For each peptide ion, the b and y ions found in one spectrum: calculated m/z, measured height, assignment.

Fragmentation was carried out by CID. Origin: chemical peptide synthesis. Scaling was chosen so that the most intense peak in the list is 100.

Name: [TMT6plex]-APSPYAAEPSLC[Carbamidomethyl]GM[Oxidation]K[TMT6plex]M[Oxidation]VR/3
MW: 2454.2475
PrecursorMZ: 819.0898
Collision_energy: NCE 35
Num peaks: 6
301.207 29 b1
720.372 43 y10++
745.408 14 b5
1016.525 71 b8
1018.023 29 b15++
1078.031 100 y17++

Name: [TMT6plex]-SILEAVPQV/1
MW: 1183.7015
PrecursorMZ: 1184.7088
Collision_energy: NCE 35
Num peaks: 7
430.286 2 b2
543.370 3 b3
672.413 11 b4
743.450 37 b5
842.518 100 b6
939.571 1 b7
1067.630 12 b8

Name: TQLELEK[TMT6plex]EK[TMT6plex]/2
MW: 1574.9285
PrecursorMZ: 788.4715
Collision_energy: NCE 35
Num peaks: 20
230.114 18 b2
343.198 9 b3
376.276 100 y1
472.240 27 b4
496.313 10 y4++
505.318 21 y2
536.316 7 b7++
585.324 10 b5
600.837 88 b8++
617.376 74 y6++
673.918 94 y7++
714.367 26 b6
737.948 45 y8++
862.576 14 y3
991.619 8 y4
1071.625 8 b7
1104.703 83 y5
1200.667 13 b8
1233.745 4 y6
1346.830 12 y7